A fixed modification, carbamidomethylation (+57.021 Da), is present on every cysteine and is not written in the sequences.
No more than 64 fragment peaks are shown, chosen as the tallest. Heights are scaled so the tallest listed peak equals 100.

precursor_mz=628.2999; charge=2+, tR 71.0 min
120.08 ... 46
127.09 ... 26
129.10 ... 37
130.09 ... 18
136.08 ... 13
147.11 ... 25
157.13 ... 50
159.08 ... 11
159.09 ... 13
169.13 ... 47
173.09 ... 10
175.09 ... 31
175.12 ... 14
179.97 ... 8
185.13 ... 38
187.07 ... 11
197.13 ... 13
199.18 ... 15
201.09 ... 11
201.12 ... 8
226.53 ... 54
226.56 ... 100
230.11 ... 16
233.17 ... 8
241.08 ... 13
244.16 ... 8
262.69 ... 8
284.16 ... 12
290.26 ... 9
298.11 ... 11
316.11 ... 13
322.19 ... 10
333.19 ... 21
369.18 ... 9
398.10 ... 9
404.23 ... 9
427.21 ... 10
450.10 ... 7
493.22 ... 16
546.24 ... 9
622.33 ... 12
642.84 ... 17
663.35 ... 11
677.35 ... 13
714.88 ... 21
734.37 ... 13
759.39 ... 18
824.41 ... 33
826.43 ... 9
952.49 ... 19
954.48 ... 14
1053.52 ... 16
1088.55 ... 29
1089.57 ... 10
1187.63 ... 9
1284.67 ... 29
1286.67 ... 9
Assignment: AMTQFALCWK, 99%
Theoretical neutral mass: 1254.5889 Da
Matched intensity: 25%
Bonds covered: 6 of 9
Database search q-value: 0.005
Protein match: Piwi domain-containing protein (FOMPIDRAFT_1026829, S8EPA5)
Residues: 466-475
Neutral mass: 1254.585 Da
Order taken from the database: A1-M2, T3-Q4, A6-L7
Peak identities:
* 147.11 = y1+
* 333.19 = y2+
* 493.22 = y3+
* 677.35 = y5+
* 824.41 = y6+
* 1053.52 = y8+
* 129.10 = y1-H2O+
* 130.09 = y1-NH3+
* 175.09 = a2+
* 120.08 = immonium F
* 159.09 = immonium W

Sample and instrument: The material is from Fomitopsis pinicola. Digestion was done with trypsin. For these measurements the instrument was Orbitrap Exploris 480.